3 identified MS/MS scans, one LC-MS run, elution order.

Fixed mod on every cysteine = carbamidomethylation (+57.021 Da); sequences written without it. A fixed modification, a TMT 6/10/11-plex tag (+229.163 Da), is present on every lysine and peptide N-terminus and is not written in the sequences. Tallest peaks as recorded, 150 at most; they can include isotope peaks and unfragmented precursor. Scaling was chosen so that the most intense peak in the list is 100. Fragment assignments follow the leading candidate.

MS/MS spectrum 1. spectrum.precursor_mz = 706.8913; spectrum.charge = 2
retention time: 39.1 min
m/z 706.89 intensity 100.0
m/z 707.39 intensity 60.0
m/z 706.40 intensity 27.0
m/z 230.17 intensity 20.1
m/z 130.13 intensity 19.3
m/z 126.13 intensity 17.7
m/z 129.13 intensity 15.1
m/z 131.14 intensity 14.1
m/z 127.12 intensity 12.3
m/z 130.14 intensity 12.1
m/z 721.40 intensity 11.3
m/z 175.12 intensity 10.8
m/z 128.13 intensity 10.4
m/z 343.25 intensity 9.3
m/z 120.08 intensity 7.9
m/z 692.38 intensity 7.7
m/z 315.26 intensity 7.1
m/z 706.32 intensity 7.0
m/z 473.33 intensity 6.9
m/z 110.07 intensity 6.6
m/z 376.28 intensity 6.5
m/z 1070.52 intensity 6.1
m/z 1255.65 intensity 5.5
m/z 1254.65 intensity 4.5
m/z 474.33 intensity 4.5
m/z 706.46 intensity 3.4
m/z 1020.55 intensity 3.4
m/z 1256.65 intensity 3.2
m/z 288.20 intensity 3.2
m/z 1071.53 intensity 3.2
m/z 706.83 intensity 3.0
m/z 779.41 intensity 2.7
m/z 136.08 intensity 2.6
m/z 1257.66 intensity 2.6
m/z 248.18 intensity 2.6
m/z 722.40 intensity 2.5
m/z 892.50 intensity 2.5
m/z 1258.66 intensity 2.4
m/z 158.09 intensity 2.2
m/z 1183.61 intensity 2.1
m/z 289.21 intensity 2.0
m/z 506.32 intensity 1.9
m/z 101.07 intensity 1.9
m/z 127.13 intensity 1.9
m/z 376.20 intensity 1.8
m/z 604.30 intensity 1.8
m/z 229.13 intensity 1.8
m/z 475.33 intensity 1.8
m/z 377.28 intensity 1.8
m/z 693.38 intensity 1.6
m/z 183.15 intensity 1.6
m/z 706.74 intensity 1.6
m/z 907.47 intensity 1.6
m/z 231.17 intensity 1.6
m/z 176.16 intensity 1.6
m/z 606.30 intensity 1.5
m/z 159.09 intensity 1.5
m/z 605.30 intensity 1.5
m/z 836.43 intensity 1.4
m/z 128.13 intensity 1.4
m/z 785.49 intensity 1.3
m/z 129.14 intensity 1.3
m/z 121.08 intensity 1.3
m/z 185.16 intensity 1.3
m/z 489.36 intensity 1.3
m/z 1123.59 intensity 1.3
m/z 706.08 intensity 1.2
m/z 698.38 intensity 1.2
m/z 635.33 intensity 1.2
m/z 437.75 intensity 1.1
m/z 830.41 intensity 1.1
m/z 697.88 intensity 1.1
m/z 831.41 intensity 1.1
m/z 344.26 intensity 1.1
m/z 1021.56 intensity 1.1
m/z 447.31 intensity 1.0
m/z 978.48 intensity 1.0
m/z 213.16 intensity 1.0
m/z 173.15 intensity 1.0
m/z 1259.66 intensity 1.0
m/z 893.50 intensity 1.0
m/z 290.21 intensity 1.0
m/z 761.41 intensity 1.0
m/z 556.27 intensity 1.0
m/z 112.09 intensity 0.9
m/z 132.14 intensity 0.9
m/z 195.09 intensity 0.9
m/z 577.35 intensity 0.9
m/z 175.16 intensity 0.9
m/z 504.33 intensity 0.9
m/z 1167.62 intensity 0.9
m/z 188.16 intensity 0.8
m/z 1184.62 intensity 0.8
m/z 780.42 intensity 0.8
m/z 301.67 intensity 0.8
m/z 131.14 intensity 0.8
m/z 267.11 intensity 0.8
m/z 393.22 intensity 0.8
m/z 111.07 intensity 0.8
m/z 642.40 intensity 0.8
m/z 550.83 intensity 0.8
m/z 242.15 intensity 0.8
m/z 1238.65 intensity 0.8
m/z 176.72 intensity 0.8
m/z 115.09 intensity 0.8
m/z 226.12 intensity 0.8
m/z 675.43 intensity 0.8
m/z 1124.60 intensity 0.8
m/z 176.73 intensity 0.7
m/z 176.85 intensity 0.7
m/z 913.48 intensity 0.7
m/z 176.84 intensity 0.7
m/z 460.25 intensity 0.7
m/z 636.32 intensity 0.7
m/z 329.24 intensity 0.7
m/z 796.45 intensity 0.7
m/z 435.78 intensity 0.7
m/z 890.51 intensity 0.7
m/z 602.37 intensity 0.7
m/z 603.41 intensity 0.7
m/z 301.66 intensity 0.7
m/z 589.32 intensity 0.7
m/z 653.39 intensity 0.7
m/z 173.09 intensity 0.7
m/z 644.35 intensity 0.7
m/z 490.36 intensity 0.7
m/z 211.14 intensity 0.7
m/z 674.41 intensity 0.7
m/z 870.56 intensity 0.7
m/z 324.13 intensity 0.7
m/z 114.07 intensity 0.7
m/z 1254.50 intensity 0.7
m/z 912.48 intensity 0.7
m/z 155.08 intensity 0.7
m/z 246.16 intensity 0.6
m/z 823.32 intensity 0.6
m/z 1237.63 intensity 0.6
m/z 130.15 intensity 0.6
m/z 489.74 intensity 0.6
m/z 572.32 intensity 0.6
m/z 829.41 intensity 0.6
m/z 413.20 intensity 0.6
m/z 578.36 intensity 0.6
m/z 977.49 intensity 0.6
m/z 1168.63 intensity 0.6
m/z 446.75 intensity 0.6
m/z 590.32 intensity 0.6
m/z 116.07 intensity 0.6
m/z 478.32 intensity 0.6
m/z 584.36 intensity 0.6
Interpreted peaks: 706.89: parent^2+; 707.39: parent^2+ iso1; 230.17: intact tag; 130.13: tag reporter; 126.13: tag reporter; 129.13: tag reporter; 131.14: tag reporter; 127.12: tag reporter; 130.14: tag reporter; 721.40: y(6); 175.12: y(1); 128.13: tag reporter; 343.25: b(1); 120.08: imm. F; 692.38: b(4); 315.26: a(1); 1070.52: y(9); 1020.55: b(7); 1071.53: y(9) iso1; 779.41: b(5); 136.08: imm. Y; 722.40: y(6) iso1; 892.50: b(6); 158.09: y(1)-NH3; 506.32: b(2); 101.07: imm. Q; 127.13: tag reporter; 376.20: y(3)-NH3; 229.13: y(2)-NH3; 693.38: b(4) iso1; 907.47: y(8); 231.17: intact tag iso1; 836.43: y(7); 128.13: tag reporter; 129.14: tag reporter; 121.08: imm. F iso1; 698.38: parent-NH3^2+; 697.88: parent-H2O^2+; 344.26: b(1) iso1; 1021.56: b(7) iso1; 893.50: b(6) iso1; 761.41: b(5)-H2O; 112.09: imm. R-NH3; 132.14: tag reporter iso1; 577.35: b(3); 1167.62: b(8); 780.42: b(5) iso1; 131.14: tag reporter; 393.22: y(3); 242.15: internal LQ; 1238.65: b(9); 246.16: y(2); 130.15: tag reporter; 578.36: b(3) iso1; 1168.63: b(8) iso1; 478.32: a(2)
What it could be: {"IYADSLQFAR": "99%"}
Modifications: only the fixed ones; Calculated mass: 1411.7663 Da; Measured neutral mass: 1411.768 Da

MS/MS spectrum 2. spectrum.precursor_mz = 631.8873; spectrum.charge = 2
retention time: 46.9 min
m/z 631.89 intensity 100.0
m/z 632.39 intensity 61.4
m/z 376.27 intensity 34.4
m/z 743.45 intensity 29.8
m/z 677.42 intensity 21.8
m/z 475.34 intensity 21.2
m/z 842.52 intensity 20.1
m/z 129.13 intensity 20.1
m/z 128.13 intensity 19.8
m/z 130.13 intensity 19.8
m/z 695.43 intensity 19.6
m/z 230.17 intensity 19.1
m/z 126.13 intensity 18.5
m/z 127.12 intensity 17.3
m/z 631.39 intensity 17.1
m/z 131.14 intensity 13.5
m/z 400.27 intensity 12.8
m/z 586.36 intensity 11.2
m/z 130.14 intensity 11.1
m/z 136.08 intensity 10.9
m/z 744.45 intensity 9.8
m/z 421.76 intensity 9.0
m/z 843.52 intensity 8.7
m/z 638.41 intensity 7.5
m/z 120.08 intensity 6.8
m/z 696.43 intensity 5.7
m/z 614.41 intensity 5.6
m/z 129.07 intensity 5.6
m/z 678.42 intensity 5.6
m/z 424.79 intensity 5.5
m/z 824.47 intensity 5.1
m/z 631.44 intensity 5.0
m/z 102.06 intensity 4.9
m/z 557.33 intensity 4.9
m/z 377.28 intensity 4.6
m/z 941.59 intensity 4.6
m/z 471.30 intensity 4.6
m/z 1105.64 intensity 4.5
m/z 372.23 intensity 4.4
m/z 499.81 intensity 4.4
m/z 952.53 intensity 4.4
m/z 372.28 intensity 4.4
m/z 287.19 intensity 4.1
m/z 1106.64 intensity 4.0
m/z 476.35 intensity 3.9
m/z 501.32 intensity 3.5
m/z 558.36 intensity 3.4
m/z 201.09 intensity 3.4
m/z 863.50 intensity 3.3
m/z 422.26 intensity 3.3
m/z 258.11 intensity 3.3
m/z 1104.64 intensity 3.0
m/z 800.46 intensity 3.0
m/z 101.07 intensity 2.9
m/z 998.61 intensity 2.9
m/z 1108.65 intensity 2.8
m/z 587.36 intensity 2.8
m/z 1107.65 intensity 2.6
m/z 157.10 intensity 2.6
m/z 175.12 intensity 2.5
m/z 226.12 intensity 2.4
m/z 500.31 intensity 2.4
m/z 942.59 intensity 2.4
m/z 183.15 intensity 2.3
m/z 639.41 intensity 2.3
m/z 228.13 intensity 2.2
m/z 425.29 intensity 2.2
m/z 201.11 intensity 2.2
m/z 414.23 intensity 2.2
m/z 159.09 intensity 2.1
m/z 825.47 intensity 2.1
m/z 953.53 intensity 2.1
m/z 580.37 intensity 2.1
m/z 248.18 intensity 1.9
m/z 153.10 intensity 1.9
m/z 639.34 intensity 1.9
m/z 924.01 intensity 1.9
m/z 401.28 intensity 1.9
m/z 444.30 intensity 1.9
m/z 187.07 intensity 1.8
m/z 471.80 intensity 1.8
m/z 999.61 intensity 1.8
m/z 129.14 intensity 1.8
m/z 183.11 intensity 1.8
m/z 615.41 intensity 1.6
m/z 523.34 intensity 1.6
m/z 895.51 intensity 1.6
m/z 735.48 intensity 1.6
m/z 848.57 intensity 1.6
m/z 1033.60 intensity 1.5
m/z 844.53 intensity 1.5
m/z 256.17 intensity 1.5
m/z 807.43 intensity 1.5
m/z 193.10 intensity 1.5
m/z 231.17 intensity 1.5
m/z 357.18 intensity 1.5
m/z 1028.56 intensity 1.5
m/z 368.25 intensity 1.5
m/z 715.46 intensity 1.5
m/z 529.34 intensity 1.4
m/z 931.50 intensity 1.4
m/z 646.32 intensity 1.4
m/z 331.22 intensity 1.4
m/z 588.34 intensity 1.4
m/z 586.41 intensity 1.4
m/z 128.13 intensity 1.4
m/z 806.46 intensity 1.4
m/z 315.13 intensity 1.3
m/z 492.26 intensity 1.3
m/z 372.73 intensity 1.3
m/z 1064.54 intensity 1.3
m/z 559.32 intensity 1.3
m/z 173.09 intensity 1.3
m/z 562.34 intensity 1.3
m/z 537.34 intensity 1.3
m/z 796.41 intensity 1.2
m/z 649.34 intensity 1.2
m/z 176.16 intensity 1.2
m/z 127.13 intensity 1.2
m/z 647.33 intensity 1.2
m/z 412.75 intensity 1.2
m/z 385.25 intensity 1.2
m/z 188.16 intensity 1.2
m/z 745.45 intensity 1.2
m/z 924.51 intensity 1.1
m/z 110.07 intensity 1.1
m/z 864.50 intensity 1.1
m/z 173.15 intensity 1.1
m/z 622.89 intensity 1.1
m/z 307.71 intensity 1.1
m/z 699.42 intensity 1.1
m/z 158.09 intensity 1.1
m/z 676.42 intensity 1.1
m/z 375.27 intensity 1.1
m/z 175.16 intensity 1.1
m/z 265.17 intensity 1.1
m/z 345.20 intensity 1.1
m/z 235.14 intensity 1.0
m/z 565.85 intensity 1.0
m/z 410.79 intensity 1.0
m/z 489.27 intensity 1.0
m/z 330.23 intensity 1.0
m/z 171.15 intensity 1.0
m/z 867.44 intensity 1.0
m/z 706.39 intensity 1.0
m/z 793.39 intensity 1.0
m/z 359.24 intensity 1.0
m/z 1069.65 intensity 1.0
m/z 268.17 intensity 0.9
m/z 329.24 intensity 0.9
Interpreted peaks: 631.89: parent^2+; 632.39: parent^2+ iso1; 376.27: y(1); 677.42: y(4); 129.13: tag reporter; 128.13: tag reporter; 130.13: tag reporter; 230.17: intact tag; 126.13: tag reporter; 127.12: tag reporter; 131.14: tag reporter; 400.27: b(2); 586.36: b(3); 130.14: tag reporter; 120.08: imm. F; 678.42: y(4) iso1; 377.28: y(1) iso1; 372.28: a(2); 287.19: b(1); 558.36: a(3); 863.50: y(5); 587.36: b(3) iso1; 159.09: imm. W; 580.37: y(3); 401.28: b(2) iso1; 129.14: tag reporter; 523.34: y(2); 231.17: intact tag iso1; 128.13: tag reporter; 127.13: tag reporter; 864.50: y(5) iso1
What it could be: {"GLWPGFK": "99%"}
Modifications: only the fixed ones; Calculated mass: 1261.7589 Da; Measured neutral mass: 1261.760 Da
Further peaks fit a co-eluting peptide: TIGLEVVGAEGYVK [z=3] - 444.30: b(2); 475.34: y(2); 501.32: b(3); 614.41: b(4); 638.41: y(3); 695.43: y(4); 743.45: b(5); 824.47: y(5); 842.52: b(6); 895.51: y(6); 941.59: b(7); 952.53: y(7); 998.61: b(8); 1069.65: b(9)

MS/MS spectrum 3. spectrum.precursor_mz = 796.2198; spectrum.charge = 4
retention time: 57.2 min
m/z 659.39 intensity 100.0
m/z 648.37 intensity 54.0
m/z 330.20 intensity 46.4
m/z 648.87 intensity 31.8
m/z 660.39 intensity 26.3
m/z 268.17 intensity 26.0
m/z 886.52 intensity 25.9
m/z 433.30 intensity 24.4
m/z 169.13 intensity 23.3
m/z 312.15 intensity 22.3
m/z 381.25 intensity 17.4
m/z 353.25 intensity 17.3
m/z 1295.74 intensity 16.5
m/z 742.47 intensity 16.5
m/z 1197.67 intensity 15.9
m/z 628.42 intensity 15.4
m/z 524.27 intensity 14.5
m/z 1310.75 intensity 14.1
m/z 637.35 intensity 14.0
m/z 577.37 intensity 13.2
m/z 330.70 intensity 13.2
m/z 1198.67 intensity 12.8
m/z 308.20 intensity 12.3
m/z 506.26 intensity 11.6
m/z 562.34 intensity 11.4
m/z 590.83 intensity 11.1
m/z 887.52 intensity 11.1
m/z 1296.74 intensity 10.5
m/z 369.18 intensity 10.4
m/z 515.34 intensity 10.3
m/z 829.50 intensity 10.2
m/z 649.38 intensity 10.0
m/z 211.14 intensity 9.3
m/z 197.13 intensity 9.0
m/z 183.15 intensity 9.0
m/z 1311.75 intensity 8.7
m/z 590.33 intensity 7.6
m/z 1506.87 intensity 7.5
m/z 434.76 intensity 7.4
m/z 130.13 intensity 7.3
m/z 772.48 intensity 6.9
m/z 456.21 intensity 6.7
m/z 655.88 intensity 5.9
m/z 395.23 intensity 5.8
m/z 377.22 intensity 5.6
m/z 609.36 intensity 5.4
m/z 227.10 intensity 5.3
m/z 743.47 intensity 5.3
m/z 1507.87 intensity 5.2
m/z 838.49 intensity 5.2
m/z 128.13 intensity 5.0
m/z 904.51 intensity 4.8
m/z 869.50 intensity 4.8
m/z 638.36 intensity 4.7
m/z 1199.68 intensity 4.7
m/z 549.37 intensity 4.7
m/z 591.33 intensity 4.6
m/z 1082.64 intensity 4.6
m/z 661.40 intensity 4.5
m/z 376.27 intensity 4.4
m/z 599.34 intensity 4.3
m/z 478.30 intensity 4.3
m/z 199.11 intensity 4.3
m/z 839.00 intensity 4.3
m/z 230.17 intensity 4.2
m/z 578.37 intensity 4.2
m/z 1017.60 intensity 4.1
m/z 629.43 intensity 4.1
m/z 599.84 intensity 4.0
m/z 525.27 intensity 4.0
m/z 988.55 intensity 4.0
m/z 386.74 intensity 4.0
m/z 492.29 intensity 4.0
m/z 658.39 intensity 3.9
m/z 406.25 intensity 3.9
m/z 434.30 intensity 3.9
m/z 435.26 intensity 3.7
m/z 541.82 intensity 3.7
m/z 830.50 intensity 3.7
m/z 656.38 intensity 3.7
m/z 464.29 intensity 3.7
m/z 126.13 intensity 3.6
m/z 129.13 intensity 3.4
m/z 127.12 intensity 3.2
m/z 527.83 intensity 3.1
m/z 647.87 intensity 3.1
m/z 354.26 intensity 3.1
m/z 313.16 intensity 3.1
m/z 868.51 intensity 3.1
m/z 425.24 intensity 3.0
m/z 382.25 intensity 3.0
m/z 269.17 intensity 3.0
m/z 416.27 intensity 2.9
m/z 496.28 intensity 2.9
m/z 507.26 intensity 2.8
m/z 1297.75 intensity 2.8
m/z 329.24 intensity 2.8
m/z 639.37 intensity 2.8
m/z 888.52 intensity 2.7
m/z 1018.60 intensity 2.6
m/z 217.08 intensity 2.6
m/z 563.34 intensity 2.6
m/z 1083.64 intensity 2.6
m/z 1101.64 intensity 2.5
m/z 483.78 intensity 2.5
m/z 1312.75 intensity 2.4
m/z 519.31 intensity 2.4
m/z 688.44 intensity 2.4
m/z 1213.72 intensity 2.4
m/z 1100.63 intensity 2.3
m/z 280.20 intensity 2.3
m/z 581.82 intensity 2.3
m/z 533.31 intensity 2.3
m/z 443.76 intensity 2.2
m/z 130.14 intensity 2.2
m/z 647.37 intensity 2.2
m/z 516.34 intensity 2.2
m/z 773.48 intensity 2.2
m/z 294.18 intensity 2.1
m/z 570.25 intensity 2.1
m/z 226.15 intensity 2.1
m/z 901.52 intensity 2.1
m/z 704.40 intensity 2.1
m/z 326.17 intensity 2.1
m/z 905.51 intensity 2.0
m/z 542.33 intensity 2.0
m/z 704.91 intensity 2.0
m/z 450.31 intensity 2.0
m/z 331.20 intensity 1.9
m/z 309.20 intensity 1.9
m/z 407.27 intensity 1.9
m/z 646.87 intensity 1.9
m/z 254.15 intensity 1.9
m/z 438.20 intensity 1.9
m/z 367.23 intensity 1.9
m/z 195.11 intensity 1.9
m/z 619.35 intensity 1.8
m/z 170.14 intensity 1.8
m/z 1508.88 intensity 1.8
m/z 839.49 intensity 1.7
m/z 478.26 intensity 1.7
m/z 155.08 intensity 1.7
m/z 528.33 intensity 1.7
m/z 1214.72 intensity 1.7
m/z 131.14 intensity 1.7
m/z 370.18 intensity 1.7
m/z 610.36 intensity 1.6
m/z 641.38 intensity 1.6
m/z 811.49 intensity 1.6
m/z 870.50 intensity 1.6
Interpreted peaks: 659.39: y(4); 648.37: y(10)^2+; 330.20: y(4)^2+; 648.87: y(10)^2+ iso1; 660.39: y(4) iso1; 268.17: internal PLG; 886.52: b(7); 433.30: y(2); 169.13: internal PV-CO; 312.15: internal PVD; 381.25: internal PLGL; 1295.74: y(10); 742.47: b(5); 1197.67: b(10); 628.42: b(4); 524.27: internal PPLSE; 1310.75: b(11); 637.35: internal PPLSEL; 577.37: internal PVPLGL; 330.70: y(4)^2+ iso1; 1198.67: b(10) iso1; 308.20: internal LPP; 562.34: y(3); 887.52: b(7) iso1; 1296.74: y(10) iso1; 369.18: internal GPVD; 515.34: b(3); 829.50: b(6); 649.38: y(10)^2+ iso2; 211.14: internal LP; 197.13: internal PV; 183.15: internal LP-CO; 1311.75: b(11) iso1; 1506.87: b(13); 130.13: tag reporter; 772.48: y(5); 395.23: internal PPLS; 227.10: internal PE; 743.47: b(5) iso1; 1507.87: b(13) iso1; 838.49: y(14)^2+; 128.13: tag reporter; 869.50: b(7)-NH3; 638.36: internal PPLSEL iso1; 1199.68: b(10) iso2; 1082.64: b(9); 661.40: y(4) iso2; 376.27: y(1); 478.30: internal PLGLP; 199.11: internal PE-CO; 839.00: y(14)^2+ iso1; 230.17: intact tag; 578.37: internal PVPLGL iso1; 629.43: b(4) iso1; 525.27: internal PPLSE iso1; 988.55: y(7); 386.74: y(5)^2+; 434.30: y(2) iso1; 830.50: b(6) iso1; 464.29: internal PVPLG; 126.13: tag reporter; 129.13: tag reporter; 127.12: tag reporter; 313.16: internal PVD iso1; 868.51: b(7)-H2O; 425.24: internal PVDL; 382.25: internal PLGL iso1; 269.17: internal PLG iso1; 416.27: b(2); 1297.75: y(10) iso2; 329.24: b(1); 639.37: internal PPLSEL iso2; 888.52: b(7) iso2; 217.08: internal SE; 563.34: y(3) iso1; 1083.64: b(9) iso1; 1101.64: y(8); 1312.75: b(11) iso2; 130.14: tag reporter; 516.34: b(3) iso1; 773.48: y(5) iso1; 294.18: internal PVP; 901.52: y(6); 326.17: internal DLP; 331.20: y(4)^2+ iso2; 309.20: internal LPP iso1; 407.27: internal LPVP; 254.15: internal GPV; 367.23: internal VPLG; 195.11: internal PP; 170.14: internal PV-CO iso1; 1508.88: b(13) iso2; 839.49: y(14)^2+ iso2; 155.08: internal GP; 131.14: tag reporter; 370.18: internal GPVD iso1; 641.38: y(4)-H2O; 811.49: b(6)-H2O; 870.50: b(7)-NH3 iso1
What it could be: {"VSVLNSGPVDLPVPLGLPPLSELPEGK": "99%"}
Modifications: only the fixed ones; Calculated mass: 3180.8415 Da; Protein's organism: Oceanidesulfovibrio marinus; Measured neutral mass: 3180.850 Da

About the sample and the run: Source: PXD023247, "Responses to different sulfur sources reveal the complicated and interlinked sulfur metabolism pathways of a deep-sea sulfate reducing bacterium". Sampled organism(s): Oceanidesulfovibrio marinus. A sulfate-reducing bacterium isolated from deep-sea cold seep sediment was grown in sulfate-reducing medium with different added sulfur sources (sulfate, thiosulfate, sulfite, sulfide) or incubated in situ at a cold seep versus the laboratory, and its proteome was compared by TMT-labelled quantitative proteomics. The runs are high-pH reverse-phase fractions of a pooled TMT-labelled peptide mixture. Recorded for this sample: run type: fraction series; strain: CS1; material: cells. Proteolytic enzyme: trypsin. Spectra were recorded on Q Exactive Plus using HCD fragmentation.